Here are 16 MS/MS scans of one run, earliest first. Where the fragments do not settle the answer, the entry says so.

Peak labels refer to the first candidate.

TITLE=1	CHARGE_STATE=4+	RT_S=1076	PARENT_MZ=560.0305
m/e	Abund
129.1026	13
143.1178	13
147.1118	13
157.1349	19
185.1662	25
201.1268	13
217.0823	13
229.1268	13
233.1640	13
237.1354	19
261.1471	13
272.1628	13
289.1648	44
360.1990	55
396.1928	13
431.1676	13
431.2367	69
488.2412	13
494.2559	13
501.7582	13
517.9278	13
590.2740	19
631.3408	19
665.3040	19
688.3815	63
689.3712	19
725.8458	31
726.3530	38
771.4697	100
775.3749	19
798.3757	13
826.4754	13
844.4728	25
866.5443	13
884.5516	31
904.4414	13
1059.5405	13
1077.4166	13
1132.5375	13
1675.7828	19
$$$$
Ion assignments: 272.1628 (int. SIA) | 289.1648 (y3) | 360.1990 (y4) | 431.2367 (y5) | 631.3408 (y7) | 688.3815 (y8) | 725.8458 (b13 2+) | 726.3530 (b13 2+ 13C) | 775.3749 (b14 2+) | 844.4728 (y10) | 1675.7828 (b16-H2O)
Match: DKKEVEDASEYVGVGSIAAGGR [90%]
PTMs: none | Molecular formula: C94H153N27O36 | Mass error: -1.9 ppm | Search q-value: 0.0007 | Observed mass: 2236.093 Da

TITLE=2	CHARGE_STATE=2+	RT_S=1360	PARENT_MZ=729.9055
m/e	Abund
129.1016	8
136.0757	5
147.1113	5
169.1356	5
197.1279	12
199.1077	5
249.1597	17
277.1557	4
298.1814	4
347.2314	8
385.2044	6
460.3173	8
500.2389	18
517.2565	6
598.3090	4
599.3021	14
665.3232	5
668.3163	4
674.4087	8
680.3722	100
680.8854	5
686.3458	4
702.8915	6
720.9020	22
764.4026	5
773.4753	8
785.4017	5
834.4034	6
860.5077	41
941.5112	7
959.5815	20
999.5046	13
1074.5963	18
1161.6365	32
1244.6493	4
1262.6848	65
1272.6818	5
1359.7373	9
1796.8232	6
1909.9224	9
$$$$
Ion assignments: 129.1016 (y1-H2O) | 147.1113 (y1) | 169.1356 (a2) | 197.1279 (b2) | 199.1077 (int. PT) | 298.1814 (b3) | 347.2314 (y3) | 385.2044 (b4) | 460.3173 (y4) | 500.2389 (b5) | 599.3021 (b6) | 668.3163 (b7-H2O) | 674.4087 (y6) | 680.3722 (y13 2+) | 686.3458 (b7) | 720.9020 (parent-H2O 2+) | 773.4753 (y7) | 785.4017 (b8) | 860.5077 (y8) | 959.5815 (y9) | 999.5046 (b10) | 1074.5963 (y10) | 1161.6365 (y11) | 1244.6493 (y12-H2O) | 1262.6848 (y12) | 1359.7373 (y13)
Match: VPTSDVSVVDLTVK [99%]
PTMs: none | Molecular formula: C64H111N15O23 | Mass error: -0.9 ppm | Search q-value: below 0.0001 | Observed mass: 1457.796 Da

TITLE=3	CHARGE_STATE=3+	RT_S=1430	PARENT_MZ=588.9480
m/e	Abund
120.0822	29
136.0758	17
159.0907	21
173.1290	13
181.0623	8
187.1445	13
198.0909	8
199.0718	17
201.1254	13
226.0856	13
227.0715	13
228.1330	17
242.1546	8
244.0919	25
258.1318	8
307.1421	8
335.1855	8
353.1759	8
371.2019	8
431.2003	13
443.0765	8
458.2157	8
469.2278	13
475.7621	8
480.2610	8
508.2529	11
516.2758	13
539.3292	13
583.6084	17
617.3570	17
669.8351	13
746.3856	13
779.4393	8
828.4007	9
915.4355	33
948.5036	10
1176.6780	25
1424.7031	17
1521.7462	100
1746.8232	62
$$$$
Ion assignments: 120.0822 (Imm-F) | 136.0758 (Imm-Y) | 159.0907 (Imm-W) | 226.0856 (b2-H2O) | 244.0919 (b2) | 458.2157 (y7 2+) | 469.2278 (b9 2+) | 508.2529 (int. PSSVH) | 828.4007 (y6) | 915.4355 (y7) | 1424.7031 (y12) | 1521.7462 (y13)
Match: QDPSSVHVSWNAYFK [90%]
PTMs: none | Molecular formula: C81H113N21O24 | Mass error: -2.6 ppm | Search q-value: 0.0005 | Observed mass: 1763.822 Da

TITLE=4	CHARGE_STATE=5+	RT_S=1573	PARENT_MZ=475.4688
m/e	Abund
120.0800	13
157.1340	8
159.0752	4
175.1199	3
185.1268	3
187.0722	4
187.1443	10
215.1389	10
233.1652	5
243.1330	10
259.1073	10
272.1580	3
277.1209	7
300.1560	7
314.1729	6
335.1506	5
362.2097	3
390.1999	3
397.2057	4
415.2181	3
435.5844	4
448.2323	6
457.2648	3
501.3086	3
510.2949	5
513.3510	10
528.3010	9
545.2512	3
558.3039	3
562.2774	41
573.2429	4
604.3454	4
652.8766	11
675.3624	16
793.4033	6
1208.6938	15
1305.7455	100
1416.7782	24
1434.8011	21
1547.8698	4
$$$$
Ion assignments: 175.1199 (y1) | 187.1443 (a2) | 215.1389 (b2) | 300.1560 (int. AID) | 314.1729 (int. LEA) | 435.5844 (y11 3+) | 457.2648 (b4) | 510.2949 (b5-H2O) | 513.3510 (y4) | 528.3010 (b5) | 604.3454 (y10 2+) | 652.8766 (y11 2+) | 1416.7782 (y12-NH3)
Match: TLLEAIDAIEPPQRPTDKPLR [90%]
PTMs: none | Molecular formula: C105H177N29O33 | Mass error: +0.5 ppm | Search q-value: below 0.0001 | Observed mass: 2372.308 Da

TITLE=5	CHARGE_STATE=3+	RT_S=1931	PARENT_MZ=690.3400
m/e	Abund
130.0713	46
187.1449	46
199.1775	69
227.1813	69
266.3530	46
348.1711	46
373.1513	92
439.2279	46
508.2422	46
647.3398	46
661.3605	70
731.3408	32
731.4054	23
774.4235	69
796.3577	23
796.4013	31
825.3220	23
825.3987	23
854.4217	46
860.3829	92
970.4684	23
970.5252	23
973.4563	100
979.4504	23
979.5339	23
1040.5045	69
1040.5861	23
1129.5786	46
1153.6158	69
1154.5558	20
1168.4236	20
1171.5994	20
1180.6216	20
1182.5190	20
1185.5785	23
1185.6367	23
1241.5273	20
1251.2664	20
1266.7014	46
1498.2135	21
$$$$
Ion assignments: 373.1513 (b3) | 439.2279 (y3) | 731.3408 (y5) | 860.3829 (y6) | 973.4563 (y7) | 979.4504 (b10-H2O) | 1185.6367 (y9)
Match: DWAVSGNGPLVLEYETYR [90%]
PTMs: none | Molecular formula: C94H137N23O30 | Mass error: +3.9 ppm | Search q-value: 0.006 | Observed mass: 2067.998 Da

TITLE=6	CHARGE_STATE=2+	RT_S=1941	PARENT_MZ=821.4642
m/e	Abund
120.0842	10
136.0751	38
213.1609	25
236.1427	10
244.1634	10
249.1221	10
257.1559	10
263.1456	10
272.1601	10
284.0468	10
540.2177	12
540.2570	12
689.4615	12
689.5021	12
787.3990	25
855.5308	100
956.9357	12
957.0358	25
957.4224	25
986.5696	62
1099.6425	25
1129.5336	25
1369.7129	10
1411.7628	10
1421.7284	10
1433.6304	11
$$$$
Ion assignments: 213.1609 (b2) | 244.1634 (y2) | 272.1601 (int. VTA) | 787.3990 (b7) | 855.5308 (y8) | 986.5696 (y9) | 1099.6425 (y10) | 1411.7628 (y13-H2O)
Match: VLNESLMLVTALNPK [90%]
PTMs: none | Molecular formula: C73H128N18O22S | Mass error: -2.0 ppm | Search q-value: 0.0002 | Observed mass: 1640.914 Da

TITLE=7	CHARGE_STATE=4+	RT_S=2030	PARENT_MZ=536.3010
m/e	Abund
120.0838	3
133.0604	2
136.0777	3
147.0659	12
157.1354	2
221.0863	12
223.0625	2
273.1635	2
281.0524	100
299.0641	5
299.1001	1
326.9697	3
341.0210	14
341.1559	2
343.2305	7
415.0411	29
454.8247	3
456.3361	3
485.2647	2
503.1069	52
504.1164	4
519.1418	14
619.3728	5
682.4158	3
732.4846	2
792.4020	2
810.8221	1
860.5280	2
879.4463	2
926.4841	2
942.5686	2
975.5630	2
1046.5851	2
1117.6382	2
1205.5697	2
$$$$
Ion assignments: 136.0777 (Imm-Y) | 157.1354 (a2) | 343.2305 (y3) | 485.2647 (b5) | 619.3728 (y5) | 860.5280 (y7) | 975.5630 (y8) | 1046.5851 (y9) | 1117.6382 (y10)
Match: AIQTANIALEAADQLYIPVK [90%]
PTMs: none | Molecular formula: C97H160N24O30 | Mass error: +0.8 ppm | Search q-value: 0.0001 | Observed mass: 2141.175 Da

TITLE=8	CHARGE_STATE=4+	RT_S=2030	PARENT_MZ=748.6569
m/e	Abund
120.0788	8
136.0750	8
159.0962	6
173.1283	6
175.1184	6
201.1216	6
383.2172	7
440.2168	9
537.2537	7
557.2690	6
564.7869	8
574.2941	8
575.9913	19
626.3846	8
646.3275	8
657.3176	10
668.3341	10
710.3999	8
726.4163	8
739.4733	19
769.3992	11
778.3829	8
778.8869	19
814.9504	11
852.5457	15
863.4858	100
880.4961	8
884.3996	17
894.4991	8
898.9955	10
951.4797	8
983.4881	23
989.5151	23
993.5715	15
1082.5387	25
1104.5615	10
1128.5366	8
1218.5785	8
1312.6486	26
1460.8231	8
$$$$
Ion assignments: 136.0750 (Imm-Y) | 440.2168 (int. PENV) | 575.9913 (y16 3+) | 814.9504 (y15 2+) | 863.4858 (y16 2+) | 884.3996 (b8) | 898.9955 (y17 2+) | 1082.5387 (b10) | 1460.8231 (y13)
Match: SDLPENVEVVIAPPAPYLALAVSENKQK [60%]
Observed mass: 2990.598 Da

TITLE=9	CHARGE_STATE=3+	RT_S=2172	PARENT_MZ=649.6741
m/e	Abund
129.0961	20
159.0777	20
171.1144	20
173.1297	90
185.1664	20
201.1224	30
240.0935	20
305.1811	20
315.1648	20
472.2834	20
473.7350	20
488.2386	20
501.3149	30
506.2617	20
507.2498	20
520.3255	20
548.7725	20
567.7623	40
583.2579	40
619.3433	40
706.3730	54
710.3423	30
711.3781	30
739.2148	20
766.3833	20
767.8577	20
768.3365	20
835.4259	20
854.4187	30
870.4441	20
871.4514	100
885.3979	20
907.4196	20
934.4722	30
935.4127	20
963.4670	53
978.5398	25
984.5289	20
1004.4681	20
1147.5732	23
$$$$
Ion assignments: 305.1811 (y3) | 315.1648 (int. LSN) | 473.7350 (y9-NH3 2+) | 488.2386 (y5-H2O) | 506.2617 (y5) | 548.7725 (b10-NH3 2+) | 619.3433 (y6) | 706.3730 (y7) | 854.4187 (b8-NH3) | 871.4514 (b8) | 963.4670 (y9) | 984.5289 (b9) | 1147.5732 (y11)
Match: KDENILSAIEQSLSNASK [90%]
PTMs: none | Molecular formula: C81H139N23O32 | Mass error: +2.5 ppm | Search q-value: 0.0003 | Observed mass: 1946.000 Da

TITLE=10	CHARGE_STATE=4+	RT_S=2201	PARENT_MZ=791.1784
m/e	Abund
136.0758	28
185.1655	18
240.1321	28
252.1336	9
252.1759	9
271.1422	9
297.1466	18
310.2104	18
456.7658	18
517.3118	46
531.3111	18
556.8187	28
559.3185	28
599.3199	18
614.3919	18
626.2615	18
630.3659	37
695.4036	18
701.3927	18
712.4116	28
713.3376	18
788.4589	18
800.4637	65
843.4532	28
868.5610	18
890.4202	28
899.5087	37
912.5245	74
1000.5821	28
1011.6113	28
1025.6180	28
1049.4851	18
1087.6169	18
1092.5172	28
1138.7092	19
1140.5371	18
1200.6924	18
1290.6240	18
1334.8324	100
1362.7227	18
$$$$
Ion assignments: 136.0758 (Imm-Y) | 456.7658 (y8 2+) | 599.3199 (b6) | 712.4116 (b7) | 843.4532 (b8) | 912.5245 (y8) | 1025.6180 (y9) | 1138.7092 (y10) | 1334.8324 (y12)
Match: KLGQDGLMLTYGGMSFQPVIIPTAVHIFK [90%]
PTMs: none | Molecular formula: C147H233N35O38S2 | Mass error: +0.9 ppm | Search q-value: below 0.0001 | Observed mass: 3160.684 Da
Likely interfering peptide: KGFAIPAINVTSSSTVVAALEAAR (3+), giving 630.3659 (y6) | 1000.5821 (y10) | 1011.6113 (b10) | 1087.6169 (y11)

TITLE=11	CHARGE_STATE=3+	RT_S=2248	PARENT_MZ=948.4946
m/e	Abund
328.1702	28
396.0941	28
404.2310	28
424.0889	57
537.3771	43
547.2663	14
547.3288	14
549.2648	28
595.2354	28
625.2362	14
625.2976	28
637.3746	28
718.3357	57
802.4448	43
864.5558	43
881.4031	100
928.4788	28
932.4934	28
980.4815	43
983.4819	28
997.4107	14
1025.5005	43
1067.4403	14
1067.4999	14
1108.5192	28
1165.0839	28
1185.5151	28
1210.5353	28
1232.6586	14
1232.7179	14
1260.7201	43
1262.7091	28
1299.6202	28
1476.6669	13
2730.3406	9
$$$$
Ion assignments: 328.1702 (int. PMV) | 537.3771 (b5) | 637.3746 (int. PVLPMV) | 718.3357 (y6) | 802.4448 (b16 2+) | 881.4031 (y7) | 932.4934 (b18 2+) | 980.4815 (y8) | 1232.7179 (a13) | 1260.7201 (b13)
Match: KVPVLPMVPGGNALDDFIVYDAEVER [60%]
Observed mass: 2842.462 Da

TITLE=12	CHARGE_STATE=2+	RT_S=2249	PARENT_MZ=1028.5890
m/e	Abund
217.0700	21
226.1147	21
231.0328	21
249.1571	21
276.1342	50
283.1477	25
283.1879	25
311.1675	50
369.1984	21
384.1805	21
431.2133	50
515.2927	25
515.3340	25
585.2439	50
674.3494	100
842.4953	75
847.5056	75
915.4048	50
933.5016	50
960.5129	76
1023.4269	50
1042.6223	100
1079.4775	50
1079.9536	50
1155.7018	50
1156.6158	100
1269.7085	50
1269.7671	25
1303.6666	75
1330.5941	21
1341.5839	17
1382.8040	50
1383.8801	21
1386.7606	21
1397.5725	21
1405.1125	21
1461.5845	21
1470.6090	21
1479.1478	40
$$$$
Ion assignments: 249.1571 (a2) | 674.3494 (b6) | 842.4953 (y8) | 1042.6223 (y10) | 1155.7018 (y11) | 1382.8040 (y13)
Match: IYSPNVLNLTVVDLPGLTK [60%]
Observed mass: 2055.163 Da

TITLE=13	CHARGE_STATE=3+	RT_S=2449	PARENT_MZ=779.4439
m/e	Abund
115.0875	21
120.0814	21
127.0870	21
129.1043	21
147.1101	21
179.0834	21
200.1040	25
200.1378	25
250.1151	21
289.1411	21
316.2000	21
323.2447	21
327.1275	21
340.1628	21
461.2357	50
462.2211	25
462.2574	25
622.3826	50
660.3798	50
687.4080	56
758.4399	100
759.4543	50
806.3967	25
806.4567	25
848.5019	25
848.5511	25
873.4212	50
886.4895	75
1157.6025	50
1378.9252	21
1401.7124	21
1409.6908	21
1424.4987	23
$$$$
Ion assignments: 147.1101 (y1) | 461.2357 (y4) | 622.3826 (b6) | 687.4080 (y6) | 758.4399 (y7) | 848.5511 (b8) | 886.4895 (y8) | 1401.7124 (y14)
Match: APQILVLISGSGSNLQALIDAQK [90%]
PTMs: none | Molecular formula: C103H178N28O33 | Mass error: -0.5 ppm | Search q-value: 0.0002 | Observed mass: 2335.310 Da

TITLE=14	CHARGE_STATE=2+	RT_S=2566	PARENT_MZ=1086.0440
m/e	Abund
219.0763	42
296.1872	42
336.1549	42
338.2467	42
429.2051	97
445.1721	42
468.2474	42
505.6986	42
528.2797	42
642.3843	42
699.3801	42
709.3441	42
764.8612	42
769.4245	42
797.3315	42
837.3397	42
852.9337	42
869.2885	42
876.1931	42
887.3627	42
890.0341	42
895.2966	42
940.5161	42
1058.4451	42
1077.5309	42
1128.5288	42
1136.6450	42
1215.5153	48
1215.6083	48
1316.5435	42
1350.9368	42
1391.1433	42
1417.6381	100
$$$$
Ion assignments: 429.2051 (b4) | 528.2797 (b5) | 887.3627 (y7) | 1077.5309 (parent-NH3 2+) | 1128.5288 (y10) | 1417.6381 (y13)
Match: [Gln->pyro-Glu]-QFGLVILTTSAGIMDHEEAR [90%]
PTMs: cyclisation to pyroglutamate on the N-terminus | Molecular formula: C95H151N25O31S | Mass error: +0.3 ppm | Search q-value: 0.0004 | Observed mass: 2170.073 Da

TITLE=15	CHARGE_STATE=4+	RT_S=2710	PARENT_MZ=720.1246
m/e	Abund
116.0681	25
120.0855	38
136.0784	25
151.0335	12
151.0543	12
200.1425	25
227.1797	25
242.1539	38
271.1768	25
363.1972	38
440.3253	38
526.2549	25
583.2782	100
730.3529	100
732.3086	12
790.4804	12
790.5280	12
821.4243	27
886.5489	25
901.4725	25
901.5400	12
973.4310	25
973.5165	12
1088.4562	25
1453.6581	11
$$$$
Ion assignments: 363.1972 (y3) | 526.2549 (y4) | 583.2782 (y5) | 730.3529 (y6) | 973.4310 (y8) | 1088.4562 (y9)
Match: AGILLSPTFVKLISWYDNEFGYSTR [90%]
PTMs: none | Molecular formula: C136H201N31O38 | Mass error: -1.9 ppm | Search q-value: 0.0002 | Observed mass: 2876.469 Da

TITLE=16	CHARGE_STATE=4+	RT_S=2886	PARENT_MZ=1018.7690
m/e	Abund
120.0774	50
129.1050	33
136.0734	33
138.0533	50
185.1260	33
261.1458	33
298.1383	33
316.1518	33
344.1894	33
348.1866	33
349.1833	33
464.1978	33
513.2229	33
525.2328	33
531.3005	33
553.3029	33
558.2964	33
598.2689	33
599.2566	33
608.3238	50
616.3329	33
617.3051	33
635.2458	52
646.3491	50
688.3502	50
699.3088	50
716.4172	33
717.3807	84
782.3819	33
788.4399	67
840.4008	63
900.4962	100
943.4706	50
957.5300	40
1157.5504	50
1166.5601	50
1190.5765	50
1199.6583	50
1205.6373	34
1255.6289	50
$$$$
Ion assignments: 120.0774 (Imm-F) | 185.1260 (b2) | 646.3491 (y5) | 716.4172 (b6) | 717.3807 (y6) | 788.4399 (y7) | 1199.6583 (y12)
Match: ALRDIFEWDDSVEDPITITAAVDGSGVGAAVIAALTEQR [60%]
Observed mass: 4071.047 Da

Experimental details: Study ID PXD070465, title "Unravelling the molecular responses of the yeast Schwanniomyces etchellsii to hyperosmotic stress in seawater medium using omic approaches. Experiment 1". Digestion was done with trypsin. Measurements were performed with TripleTOF 6600+ as the instrument.